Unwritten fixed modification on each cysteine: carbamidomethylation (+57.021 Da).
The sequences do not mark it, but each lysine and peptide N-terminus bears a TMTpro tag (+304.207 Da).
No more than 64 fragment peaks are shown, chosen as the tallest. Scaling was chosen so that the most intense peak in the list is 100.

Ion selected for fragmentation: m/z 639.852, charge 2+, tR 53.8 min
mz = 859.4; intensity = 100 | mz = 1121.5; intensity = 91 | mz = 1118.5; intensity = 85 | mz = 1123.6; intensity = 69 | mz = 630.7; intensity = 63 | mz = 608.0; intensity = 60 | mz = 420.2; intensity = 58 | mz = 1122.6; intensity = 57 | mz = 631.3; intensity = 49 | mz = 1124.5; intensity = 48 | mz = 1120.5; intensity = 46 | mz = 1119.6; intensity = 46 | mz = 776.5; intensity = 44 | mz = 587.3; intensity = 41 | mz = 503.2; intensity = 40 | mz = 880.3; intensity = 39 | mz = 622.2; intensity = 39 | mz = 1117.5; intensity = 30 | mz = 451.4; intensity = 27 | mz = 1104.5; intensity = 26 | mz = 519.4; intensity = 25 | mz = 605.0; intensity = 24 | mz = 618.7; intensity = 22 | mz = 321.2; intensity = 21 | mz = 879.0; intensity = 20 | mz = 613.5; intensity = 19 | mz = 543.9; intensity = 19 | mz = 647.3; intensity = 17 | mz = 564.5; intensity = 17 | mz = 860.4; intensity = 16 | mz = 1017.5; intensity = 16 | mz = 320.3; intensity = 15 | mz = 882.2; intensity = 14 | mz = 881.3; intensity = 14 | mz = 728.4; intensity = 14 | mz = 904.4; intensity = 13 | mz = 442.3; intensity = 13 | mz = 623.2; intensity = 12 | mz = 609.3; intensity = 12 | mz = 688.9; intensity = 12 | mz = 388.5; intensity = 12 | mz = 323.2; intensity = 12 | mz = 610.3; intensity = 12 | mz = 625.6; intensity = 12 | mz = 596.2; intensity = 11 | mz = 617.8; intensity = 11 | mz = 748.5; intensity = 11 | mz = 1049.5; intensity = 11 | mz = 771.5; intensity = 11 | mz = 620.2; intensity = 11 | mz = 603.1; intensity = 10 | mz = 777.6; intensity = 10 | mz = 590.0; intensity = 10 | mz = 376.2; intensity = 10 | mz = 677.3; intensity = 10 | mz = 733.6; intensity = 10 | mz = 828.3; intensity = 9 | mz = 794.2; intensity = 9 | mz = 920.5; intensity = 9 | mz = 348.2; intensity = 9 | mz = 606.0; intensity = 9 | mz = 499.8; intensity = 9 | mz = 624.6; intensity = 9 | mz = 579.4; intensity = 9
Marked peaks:
y4 503.2
y7 859.4
b1 420.2
b2 519.4
b3 647.3
b4 776.5
b5 904.4
b6 1017.5
b7 1104.5
parent-H2O²⁺ 630.7
b4+i 777.6
y7+i 860.4
Top hit: DVQEQLSR, probability 0.99
PTMs: only the fixed ones; Elemental formula: C47[13C]7H92N14[15N]2O19; Calculated mass: 1277.6900 Da; Explained intensity: 26%; Bonds covered: 7 of 7; Protein match: Rho-associated protein kinase 2 (ROCK2, O75116); Residues: 998-1005; Species: Homo sapiens; Order not fixed by the main ion series: none

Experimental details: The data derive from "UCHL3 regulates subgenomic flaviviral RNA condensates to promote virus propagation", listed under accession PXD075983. Taxon: Homo sapiens. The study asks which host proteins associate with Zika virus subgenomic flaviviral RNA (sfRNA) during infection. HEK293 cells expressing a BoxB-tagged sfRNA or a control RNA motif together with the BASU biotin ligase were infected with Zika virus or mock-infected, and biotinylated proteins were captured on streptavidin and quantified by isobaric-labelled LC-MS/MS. Sample conditions: strain: HEK293; material: streptavidin pulldown of cell lysate; extract: biotinylated proteins (BASU proximity labelling, streptavidin enrichment); mixed conditions: ZIKV sfRNA-BoxB or control RNA motif, Zika virus or mock infection. For digestion, trypsin was used. The instrument in this experiment was Q Exactive HF; ions were fragmented by CID. MS2 resolution: low (0.5 m/z tolerance).